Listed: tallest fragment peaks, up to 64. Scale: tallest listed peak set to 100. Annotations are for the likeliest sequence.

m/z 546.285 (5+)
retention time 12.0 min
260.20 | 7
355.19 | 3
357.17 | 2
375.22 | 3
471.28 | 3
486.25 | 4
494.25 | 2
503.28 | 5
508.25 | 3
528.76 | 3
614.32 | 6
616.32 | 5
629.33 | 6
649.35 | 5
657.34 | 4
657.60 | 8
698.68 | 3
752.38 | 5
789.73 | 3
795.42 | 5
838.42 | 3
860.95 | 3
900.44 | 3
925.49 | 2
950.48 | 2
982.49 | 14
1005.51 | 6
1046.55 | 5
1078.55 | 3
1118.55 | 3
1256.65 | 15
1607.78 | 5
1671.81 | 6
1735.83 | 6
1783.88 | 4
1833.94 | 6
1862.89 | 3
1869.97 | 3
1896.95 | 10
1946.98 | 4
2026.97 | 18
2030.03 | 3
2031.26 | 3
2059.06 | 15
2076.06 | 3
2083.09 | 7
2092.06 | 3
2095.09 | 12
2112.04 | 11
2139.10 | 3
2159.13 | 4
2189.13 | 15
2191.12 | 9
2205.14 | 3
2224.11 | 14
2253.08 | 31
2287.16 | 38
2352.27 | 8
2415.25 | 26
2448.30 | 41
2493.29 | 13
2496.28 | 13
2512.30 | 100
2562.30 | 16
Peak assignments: y2 = 260.20, int(PKE) = 355.19, int(EVQ) = 357.17, y3 = 375.22, y4-NH3 = 486.25, y8++ = 494.25, y4 = 503.28, y10 = 1256.65, b15 = 1869.97, y16 = 2059.06, b17 = 2112.04, y18 = 2287.16, y19 = 2415.25, y20-CH4SO = 2448.30, y20 = 2512.30
Best hit: TNPKEVQEM[+15.9949]RNKIREQNLQDIK 99%
Mods: oxidation on M9; Protein: Alpha-adducin (Add1, Q63028); Protein positions: 494-515; Taxon: Rattus norvegicus; Measured neutral mass: 2726.389 Da; Order not fixed by the main ion series: T1-N2, E5-V6, Q7-K12, I13-R14, Q16-N17, I21-K22

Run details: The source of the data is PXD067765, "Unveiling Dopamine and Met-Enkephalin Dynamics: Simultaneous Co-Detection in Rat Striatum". Organism(s): Rattus norvegicus. Recorded for this sample: material: striatal slice releasate; extract: C18 microbead capture. Protease treatment was omitted before the peptides were measured. Run on timsTOF Pro 2.